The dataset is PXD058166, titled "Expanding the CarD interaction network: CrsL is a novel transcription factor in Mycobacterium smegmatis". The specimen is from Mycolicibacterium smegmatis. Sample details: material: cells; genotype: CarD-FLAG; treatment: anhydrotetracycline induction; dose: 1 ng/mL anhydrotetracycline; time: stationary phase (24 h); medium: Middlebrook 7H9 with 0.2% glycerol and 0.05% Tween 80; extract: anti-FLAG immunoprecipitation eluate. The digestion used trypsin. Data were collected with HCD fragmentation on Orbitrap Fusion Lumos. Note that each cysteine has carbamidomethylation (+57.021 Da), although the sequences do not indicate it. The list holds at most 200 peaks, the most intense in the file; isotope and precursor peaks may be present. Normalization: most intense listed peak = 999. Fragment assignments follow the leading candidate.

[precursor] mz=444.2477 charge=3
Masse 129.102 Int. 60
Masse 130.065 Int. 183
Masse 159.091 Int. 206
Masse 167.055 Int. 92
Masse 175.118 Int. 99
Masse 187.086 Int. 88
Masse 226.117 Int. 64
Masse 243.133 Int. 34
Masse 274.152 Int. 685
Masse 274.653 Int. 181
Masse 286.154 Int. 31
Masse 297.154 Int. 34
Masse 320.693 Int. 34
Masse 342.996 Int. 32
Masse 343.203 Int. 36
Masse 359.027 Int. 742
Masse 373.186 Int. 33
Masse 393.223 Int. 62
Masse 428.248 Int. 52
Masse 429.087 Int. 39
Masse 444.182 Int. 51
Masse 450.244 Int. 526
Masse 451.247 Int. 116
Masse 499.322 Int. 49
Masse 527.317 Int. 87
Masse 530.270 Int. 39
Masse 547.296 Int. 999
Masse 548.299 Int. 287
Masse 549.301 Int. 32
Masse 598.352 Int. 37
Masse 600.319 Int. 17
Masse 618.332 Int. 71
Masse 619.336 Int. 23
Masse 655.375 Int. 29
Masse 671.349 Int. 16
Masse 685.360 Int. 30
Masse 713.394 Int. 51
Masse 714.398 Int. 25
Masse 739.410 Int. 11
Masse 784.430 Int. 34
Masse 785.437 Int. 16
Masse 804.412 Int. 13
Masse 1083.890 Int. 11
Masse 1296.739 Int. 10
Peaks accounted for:
- 159.091: immonium W
- 175.118: y1
- 226.117: int. APG
- 243.133: int. EL
- 274.152: y5^2
- 274.653: y5^2 13C
- 286.154: int. VW
- 297.154: b3-H2O
- 373.186: int. PGAF
- 393.223: y3
- 428.248: b4
- 450.244: y4
- 451.247: y4 13C
- 499.322: a5
- 527.317: b5
- 530.270: y5-NH3
- 547.296: y5
- 548.299: y5 13C
- 549.301: y5 13C2
- 618.332: y6
- 619.336: y6 13C
- 713.394: b6
- 714.398: b6 13C
- 784.430: b7
- 785.437: b7 13C
- 804.412: y7
Putative peptide: GKELVWAPGAFR
Confidence: 0.99
Could also be: none
Formula: C63H95N17O15
Calculated mass: 1329.7194 Da
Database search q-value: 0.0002
From protein: Decaprenylphosphoryl-2-keto-beta-D-erythro-pentose reductase (dprE2, A0R610)
Residues the ladder does not order: G1-L4, A10-F11